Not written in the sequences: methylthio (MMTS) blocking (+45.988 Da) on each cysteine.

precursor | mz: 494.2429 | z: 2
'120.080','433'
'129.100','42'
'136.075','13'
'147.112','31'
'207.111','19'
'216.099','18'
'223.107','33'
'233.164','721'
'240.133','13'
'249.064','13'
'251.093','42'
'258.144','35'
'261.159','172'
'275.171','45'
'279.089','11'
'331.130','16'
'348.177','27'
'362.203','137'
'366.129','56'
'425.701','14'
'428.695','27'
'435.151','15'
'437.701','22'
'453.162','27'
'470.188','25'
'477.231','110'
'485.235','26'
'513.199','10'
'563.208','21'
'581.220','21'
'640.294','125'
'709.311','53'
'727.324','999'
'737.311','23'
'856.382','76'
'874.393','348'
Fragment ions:
m/z 120.080: immonium F
m/z 136.075: immonium Y
m/z 147.112: y_1
m/z 216.099: SQ internal
m/z 233.164: a_2
m/z 258.144: y_2-NH3
m/z 261.159: b_2
m/z 275.171: y_2
m/z 362.203: y_3
m/z 366.129: SYD internal
m/z 428.695: y_7-H2O++
m/z 437.701: y_7++
m/z 453.162: SYDS internal
m/z 477.231: y_4
m/z 485.235: prec-H2O++
m/z 513.199: FSYD internal
m/z 640.294: y_5
m/z 709.311: y_6-H2O
m/z 727.324: y_6
m/z 856.382: y_7-H2O
m/z 874.393: y_7
Putative IDs:
1. LFSYDSQK, firm
Mods: none
Theoretical neutral mass: 986.4709 Da
Precursor error: +0.3 ppm
Cleavages seen: 7 of 7
Neutral mass: 986.471 Da
Residues whose order the peaks leave open: none

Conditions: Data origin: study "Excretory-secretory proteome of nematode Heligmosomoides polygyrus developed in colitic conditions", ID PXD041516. Sample organism: Heligmosomoides polygyrus bakeri. The sample: material: excretory-secretory products; time: L4 stage (6 days post infection). Digestion of the proteins employed trypsin. The mass spectrometer used for acquisition was LTQ Orbitrap Elite.